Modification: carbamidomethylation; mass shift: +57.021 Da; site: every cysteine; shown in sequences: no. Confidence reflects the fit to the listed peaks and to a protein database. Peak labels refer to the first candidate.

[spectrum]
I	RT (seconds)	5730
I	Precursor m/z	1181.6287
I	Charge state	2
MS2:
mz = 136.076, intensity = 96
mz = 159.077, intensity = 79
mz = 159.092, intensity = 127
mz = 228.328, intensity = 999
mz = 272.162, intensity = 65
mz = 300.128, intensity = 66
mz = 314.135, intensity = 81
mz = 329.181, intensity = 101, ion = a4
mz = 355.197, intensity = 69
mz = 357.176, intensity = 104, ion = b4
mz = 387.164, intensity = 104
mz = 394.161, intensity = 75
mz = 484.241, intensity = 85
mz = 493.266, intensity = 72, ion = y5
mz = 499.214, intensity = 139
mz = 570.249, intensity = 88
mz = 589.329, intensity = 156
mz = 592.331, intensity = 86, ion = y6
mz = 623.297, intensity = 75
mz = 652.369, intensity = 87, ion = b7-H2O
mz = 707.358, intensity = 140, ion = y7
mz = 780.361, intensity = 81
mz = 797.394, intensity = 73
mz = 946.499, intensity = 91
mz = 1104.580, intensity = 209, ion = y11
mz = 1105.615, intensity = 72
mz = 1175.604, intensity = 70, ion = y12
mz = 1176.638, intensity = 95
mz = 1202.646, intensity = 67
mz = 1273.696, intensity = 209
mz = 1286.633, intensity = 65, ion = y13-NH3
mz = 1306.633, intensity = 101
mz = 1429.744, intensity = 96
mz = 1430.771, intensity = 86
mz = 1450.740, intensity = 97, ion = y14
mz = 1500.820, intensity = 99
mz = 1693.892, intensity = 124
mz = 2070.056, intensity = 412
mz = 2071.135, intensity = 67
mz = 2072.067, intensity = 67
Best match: AGDIITVELFQAGQLVDVTGTSK
Confidence in the match: 0.90
Modifications: none
Molecular formula: C104H172N26O36
Calculated mass: 2361.2428 Da
Precursor error: +0.0 ppm
Intensity explained: 20%
Bond coverage: 7 of 22
Source protein: Large ribosomal subunit protein uL3 (rplC, A0AAX2J2I2)
Position in protein: 95-117
Observed mass: 2361.243 Da

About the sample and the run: Sample: Kingella kingae PYKK081. Sample conditions: strain: KK03; genotype: wild type; material: purified type IV pili; medium: chocolate agar. The proteins had been digested by trypsin. MS instrument: Orbitrap Exploris 480.